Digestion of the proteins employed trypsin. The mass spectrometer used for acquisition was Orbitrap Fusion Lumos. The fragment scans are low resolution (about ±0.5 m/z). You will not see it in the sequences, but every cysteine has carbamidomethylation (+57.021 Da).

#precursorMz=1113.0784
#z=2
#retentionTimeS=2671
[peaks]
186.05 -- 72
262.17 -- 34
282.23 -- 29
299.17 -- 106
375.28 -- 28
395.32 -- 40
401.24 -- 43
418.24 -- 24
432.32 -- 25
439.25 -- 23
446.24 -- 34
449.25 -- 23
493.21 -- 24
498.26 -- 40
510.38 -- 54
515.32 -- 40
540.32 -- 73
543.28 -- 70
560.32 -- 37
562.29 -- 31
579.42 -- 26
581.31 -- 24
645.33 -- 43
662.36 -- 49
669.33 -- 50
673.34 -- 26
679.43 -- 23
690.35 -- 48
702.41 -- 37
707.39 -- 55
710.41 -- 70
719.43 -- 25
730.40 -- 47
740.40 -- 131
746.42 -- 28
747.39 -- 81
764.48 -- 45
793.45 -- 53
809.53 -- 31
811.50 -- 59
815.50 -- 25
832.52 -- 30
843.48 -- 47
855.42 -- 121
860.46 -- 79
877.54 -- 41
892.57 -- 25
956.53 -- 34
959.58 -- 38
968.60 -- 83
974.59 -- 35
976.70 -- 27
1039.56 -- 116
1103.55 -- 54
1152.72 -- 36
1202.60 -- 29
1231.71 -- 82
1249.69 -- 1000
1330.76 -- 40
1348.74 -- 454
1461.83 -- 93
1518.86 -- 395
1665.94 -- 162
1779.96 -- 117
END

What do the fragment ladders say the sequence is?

Precursor at m/z 1113.0784 and 2+, hence neutral mass 2224.142 Da.

y ions in order from the C-terminus, measured from water plus a proton (19.018):
y? 439.25: +420.23 = a stretch that the mass alone does not identify
y? 540.32: +101.07 = T
y? 669.33: +129.01 = E
y? 740.40: +71.07 = A
y? 855.42: +115.02 = D
y? 968.60: +113.18 = L/I
y? 1039.56: +70.96 = A
y? 1152.72: +113.16 = L/I
y? 1249.69: +96.97 = P
y? 1348.74: +99.05 = V
y? 1461.83: +113.09 = L/I
y? 1518.86: +57.03 = G
y? 1665.94: +147.08 = F
y? 1779.96: +114.02 = N
Last y ion to MH+: 445.19 = a stretch that the mass alone does not identify

We read the b series from the N-terminus, starting from a proton (1.007):
b2 186.05: +185.04 = maybe A + N, or G + K/Q; order not shown
b3 299.17: +113.12 = L/I
b4 446.24: +147.07 = F
b5 560.32: +114.08 = N
b6 707.39: +147.07 = F
b7 764.48: +57.09 = G
b8 877.54: +113.06 = L/I
b9 976.70: +99.16 = V

That gives (185.04 Da)LFNFGLVPLALDAET(420.23 Da); these steps do not settle the rest. Each L may be isoleucine.

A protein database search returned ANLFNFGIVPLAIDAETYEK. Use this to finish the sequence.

185.04: AN, 185.080 by calculation
420.23: YEK, 420.201 by calculation
Whole peptide: calculated 2224.142 Da, measured 2224.142.

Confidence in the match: high
Peaks accounted for: 439.25: y3 | 540.32: y4 | 669.33: y5 | 740.40: y6 | 855.42: y7 | 968.60: y8 | 1039.56: y9 | 1152.72: y10 | 1249.69: y11 | 1348.74: y12 | 1461.83: y13 | 1518.86: y14 | 1665.94: y15 | 1779.96: y16 | 186.05: b2 | 299.17: b3 | 446.24: b4 | 560.32: b5 | 707.39: b6 | 764.48: b7 | 877.54: b8 | 976.70: b9 | 1231.71: y11-H2O | 1330.76: y12-H2O | 282.23: b3-NH3 | 543.28: b5-NH3 | 690.35: b6-NH3 | 746.42: b7-H2O | 747.39: b7-NH3 | 860.46: b8-NH3 | 959.58: b9-NH3 | 418.24: a4 | 679.43: a6